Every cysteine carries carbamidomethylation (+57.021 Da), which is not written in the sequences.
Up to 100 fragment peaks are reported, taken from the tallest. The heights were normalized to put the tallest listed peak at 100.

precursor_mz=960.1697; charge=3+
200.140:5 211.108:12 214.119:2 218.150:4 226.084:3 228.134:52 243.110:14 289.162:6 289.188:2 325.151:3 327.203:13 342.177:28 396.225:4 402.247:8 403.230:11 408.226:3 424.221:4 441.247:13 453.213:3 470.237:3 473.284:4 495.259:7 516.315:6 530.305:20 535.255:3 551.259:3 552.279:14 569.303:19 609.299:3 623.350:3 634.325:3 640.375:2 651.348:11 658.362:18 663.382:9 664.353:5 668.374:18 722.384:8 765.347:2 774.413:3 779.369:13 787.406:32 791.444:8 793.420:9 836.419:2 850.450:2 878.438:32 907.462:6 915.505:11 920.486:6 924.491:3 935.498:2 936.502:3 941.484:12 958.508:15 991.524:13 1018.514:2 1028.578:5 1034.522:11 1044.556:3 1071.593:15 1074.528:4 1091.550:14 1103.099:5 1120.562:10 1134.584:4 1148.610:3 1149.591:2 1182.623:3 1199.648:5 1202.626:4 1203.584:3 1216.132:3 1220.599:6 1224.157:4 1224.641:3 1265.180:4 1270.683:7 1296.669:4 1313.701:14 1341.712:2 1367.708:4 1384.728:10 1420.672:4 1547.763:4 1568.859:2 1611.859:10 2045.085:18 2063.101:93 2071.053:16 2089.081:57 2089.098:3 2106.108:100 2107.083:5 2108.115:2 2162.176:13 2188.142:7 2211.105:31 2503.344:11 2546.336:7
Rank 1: unknown

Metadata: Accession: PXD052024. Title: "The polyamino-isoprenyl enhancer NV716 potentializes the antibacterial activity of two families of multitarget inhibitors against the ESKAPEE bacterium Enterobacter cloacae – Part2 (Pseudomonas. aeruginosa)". The sample was obtained from Pseudomonas aeruginosa BWHPSA046. Experimental condition: strain: PAO1; material: total cell lysate; extract: streptavidin enrichment of desthiobiotin-clicked proteins. Peptides were generated by digestion with trypsin. Source instrument: Q Exactive Plus. Peaks come from MaxQuant's processed lists, in which most multiply charged fragments are given as 1+.